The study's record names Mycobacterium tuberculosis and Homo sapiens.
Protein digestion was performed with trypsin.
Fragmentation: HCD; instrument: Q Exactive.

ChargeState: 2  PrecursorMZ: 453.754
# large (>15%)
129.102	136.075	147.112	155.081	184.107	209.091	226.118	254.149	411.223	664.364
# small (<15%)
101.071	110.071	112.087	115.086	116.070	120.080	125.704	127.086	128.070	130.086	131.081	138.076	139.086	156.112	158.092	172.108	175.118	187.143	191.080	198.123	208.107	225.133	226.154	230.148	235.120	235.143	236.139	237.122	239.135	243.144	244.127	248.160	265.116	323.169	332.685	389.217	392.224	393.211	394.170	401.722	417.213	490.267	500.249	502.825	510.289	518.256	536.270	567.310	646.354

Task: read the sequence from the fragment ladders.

In neutral form, the 2+ precursor at m/z 453.754 has a mass of 905.493 Da.

The y ladder begins at 19.018 (water plus a proton) and is read from the C-terminus:
y1 147.112: +128.094 = K
y2 248.160: +101.048 = T
y3 411.223: +163.063 = Y
y4 510.289: +99.066 = V
y5 567.310: +57.021 = G
y6 664.364: +97.054 = P
Between the last y ion and the whole peptide (MH+): 242.14 = a gap, perhaps E + L/I, or K + N

From these steps alone: [242.14 Da]PGVYTK.

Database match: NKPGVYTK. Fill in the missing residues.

The gap of 242.14 is NK, calculated 242.138.
The peptide's calculated mass is 905.497 Da.

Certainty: 99%
Explained peaks: 129.102: y1-H2O; 130.086: y1-NH3; 136.075: immonium Y; 147.112: y1; 225.133: b2-H2O; 226.118: b2-NH3; 230.148: y2-H2O; 243.144: b2; 248.160: y2; 254.149: internal PGV; 323.169: b3-NH3; 332.685: y6 2+; 393.211: y3-H2O; 411.223: y3; 417.213: internal PGVY; 510.289: y4; 518.256: internal PGVYT; 567.310: y5; 646.354: y6-H2O; 664.364: y6